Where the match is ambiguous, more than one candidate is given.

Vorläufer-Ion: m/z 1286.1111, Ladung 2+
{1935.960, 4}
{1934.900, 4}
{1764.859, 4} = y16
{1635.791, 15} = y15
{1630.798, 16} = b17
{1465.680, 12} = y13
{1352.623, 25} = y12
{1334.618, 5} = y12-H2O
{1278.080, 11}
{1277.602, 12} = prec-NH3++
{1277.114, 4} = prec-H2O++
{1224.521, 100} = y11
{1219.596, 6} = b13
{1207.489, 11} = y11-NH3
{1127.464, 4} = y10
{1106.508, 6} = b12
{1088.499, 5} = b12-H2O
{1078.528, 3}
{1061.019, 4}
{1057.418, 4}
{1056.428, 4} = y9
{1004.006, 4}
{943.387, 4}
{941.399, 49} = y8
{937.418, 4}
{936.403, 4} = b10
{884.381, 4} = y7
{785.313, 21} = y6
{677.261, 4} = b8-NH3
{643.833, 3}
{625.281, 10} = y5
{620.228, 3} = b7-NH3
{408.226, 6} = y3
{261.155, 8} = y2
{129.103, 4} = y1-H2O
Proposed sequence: SSGGYNAGLEGLLKPADGVC[Carbamidomethyl]GC[Carbamidomethyl]FNK (prob. 99%)
PTMs: carbamidomethylation on C20 and carbamidomethylation on C22
Formula: C109H171N31O37S2
Precursor error: +7.1 ppm
Explained intensity: 88%
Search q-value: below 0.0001
Observed mass: 2570.208 Da
Stretches of unproven order: S1-L9, G11-L12, G21-C22, N24-K25

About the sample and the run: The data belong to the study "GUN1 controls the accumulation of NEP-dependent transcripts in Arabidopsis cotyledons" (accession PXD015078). Material from Arabidopsis thaliana was analysed. The sample: strain: Col-0; genotype: wild type; material: seedlings (cotyledons); treatment: lincomycin; time: 6 days after sowing; extract: soluble protein fraction. Digestion enzyme: trypsin. Instrument used: Q Exactive.